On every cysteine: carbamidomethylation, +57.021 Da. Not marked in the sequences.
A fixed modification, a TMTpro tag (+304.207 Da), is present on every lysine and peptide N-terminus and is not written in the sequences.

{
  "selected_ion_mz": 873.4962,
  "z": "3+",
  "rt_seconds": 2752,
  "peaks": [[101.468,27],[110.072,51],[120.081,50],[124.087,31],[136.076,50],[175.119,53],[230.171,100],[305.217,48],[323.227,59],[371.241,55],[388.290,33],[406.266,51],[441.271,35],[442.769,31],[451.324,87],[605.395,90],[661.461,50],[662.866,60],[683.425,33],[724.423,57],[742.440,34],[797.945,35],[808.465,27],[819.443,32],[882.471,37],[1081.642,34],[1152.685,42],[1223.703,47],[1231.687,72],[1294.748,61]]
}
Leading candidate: EEAKEEAAAGVLEQAIPVR, 90%
Modified residues: only the fixed ones; Theoretical neutral mass: 2617.4572 Da; Mass error: +3.6 ppm; Cleavages seen: 8 of 18; Organism: Mus musculus; Observed mass: 2617.467 Da; Stretches of unproven order: E1-E6, V11-E13, Q14-I16, P17-V18
Ion assignments:
  1294.748 y13+
  662.866 b6++
  371.241 y3+
  175.119 y1+
  406.266 a1+
  305.217 cleaved tag
  1223.703 y12+
  1152.685 y11+
  797.945 b10++
  1081.642 y10+
  683.425 y6+

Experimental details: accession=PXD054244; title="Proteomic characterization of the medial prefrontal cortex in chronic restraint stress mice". Material from Mus musculus was analysed. The enzyme used for digestion was trypsin. Data acquired on Orbitrap Fusion Lumos.